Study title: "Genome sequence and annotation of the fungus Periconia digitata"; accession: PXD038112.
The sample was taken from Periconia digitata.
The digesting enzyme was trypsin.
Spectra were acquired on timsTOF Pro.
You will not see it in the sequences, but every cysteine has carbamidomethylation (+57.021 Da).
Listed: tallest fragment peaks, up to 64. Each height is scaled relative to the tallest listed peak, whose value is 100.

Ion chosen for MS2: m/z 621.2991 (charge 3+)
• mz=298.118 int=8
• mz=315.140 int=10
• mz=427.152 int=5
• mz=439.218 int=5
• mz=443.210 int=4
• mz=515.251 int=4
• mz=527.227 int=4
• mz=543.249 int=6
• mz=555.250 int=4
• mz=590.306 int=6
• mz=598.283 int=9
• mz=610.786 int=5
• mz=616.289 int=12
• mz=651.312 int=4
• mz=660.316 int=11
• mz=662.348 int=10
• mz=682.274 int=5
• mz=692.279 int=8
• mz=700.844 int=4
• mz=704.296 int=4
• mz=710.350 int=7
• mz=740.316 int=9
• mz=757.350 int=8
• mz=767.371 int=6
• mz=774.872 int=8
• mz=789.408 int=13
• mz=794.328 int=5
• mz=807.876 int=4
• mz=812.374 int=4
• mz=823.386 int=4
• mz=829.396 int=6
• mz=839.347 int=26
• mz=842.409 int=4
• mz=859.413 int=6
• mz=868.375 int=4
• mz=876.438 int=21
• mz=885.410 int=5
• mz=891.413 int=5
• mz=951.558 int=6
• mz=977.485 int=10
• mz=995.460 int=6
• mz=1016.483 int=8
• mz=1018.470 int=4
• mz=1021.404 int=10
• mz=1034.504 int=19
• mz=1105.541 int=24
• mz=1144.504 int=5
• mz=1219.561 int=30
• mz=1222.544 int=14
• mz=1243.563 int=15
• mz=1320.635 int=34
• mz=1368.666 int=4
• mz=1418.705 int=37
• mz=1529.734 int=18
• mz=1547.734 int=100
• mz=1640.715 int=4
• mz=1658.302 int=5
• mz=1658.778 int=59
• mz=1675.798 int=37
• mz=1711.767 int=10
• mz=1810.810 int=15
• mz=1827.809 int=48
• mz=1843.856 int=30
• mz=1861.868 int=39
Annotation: 298.118 -> b2-17 | 315.140 -> b2 | 427.152 -> b3-17 | 443.210 -> int. EVVD | 543.249 -> b4 | 590.306 -> y5 | 610.786 -> y12^2+ | 651.312 -> y13-18^2+ | 660.316 -> y13^2+ | 700.844 -> y14-18^2+ | 740.316 -> b6-17 | 757.350 -> b6 | 789.408 -> y7 | 829.396 -> y16-18^2+ | 859.413 -> y8-17 | 868.375 -> b8-17 | 876.438 -> y8 | 885.410 -> b8 | 977.485 -> y9 | 1016.483 -> y10-18 | 1034.504 -> y10 | 1105.541 -> y11 | 1418.705 -> y14 | 1529.734 -> y15-18 | 1547.734 -> y15 | 1658.778 -> y16-17 | 1675.798 -> y16 | 1861.868 -> precursor
Assignment: WQEVVDAGTSQADAEKK 99%
Mods: none | Chemical formula: C79H124N22O30 | Precursor error: -5.3 ppm | Explained intensity: 56% | Backbone bonds with an ion: 11 of 16 | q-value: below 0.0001 | Precursor neutral mass: 1860.875 Da | Residues the ladder does not order: Q11-A12, D13-K17